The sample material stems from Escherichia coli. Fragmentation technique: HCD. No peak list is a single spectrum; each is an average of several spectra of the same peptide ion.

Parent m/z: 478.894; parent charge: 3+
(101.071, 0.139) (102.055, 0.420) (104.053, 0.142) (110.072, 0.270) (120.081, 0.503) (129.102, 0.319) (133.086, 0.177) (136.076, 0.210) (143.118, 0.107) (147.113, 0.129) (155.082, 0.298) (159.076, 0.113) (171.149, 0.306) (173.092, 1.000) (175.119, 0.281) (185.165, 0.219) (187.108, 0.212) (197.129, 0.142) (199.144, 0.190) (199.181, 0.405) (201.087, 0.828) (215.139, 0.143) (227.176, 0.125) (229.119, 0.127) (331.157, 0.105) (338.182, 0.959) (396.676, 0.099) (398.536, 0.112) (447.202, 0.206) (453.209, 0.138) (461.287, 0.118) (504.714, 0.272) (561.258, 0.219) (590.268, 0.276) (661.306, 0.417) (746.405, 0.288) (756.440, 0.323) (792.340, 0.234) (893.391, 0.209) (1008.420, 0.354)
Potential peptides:
  AELLDTMAHDYR (prob. 0.99)
PTMs: none | Elemental formula: C61H95N17O21S | Calculated monoisotopic mass: 1433.6609 Da | Intensity explained: 66% | From protein: Z-ring associated protein G (zapG, P0ADW3) | Organism: Escherichia coli
Identified fragments: y1 at 175.119; y2 at 338.182; y3 at 453.209; y4 at 590.268; y5 at 661.306; y5²⁺ at 331.157; y6 at 792.340; y6²⁺ at 396.676; y7 at 893.391; y7²⁺ at 447.202; y8 at 1008.420; y8²⁺ at 504.714; y9²⁺ at 561.258; b2 at 201.087; a2 at 173.092; int(LL-CO) at 199.181; int(LL) at 227.176; int(LD) at 229.119; Imm-E at 102.055; Imm-M at 104.053; Imm-H at 110.072; Imm-Y at 136.076